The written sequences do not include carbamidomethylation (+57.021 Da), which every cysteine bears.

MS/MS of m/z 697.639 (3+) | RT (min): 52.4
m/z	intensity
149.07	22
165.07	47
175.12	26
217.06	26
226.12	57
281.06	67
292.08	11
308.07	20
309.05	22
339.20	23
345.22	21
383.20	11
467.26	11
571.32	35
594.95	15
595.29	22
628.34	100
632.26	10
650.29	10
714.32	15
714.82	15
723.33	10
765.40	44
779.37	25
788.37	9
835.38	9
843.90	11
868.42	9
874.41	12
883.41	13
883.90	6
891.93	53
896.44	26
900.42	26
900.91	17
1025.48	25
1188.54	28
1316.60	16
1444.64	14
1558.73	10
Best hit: M(+15.99)CPQLQQYEMHGPEGLR at M+1
Confidence: 0.45
Runners-up: M(+15.99)CPQ(+0.98)LQQYEMHGPEGLR 0.25; M(+15.99)CPQLQ(+0.98)QYEMHGPEGLR 0.10; MCP(+15.99)Q(+0.98)LQQYEMHGPEGLR 0.10
Protein's organism: Homo sapiens; Observed mass: 2089.895 Da (M+1 peak)
Identified fragments, taking the likeliest candidate:
y(6): 628.34
int(PQ): 226.12
y(15)++: 891.93
y(7): 765.40
y(5): 571.32
y(10): 1188.54
y(8): 896.44
y(1): 175.12
y(13)++: 779.37
y(9): 1025.48
int(PQL): 339.20
y(15)+++ 13C: 595.29
y(3): 345.22
b(2): 308.07
y(11): 1316.60
y(12)-NH3++ 13C: 714.82
y(15)+++: 594.95
y(12)-NH3++: 714.32
y(12): 1444.64
y(15)-NH3++: 883.41
y(7)++: 383.20
int(PQLQ): 467.26
y(11)-NH3++: 650.29

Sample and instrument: Sampled organism(s): Homo sapiens. Sample details: material: depleted plasma; treatment: adalimumab; clinical group: axial spondyloarthritis, non-responder. Cleavage enzyme: trypsin. MS used: Q Exactive HF.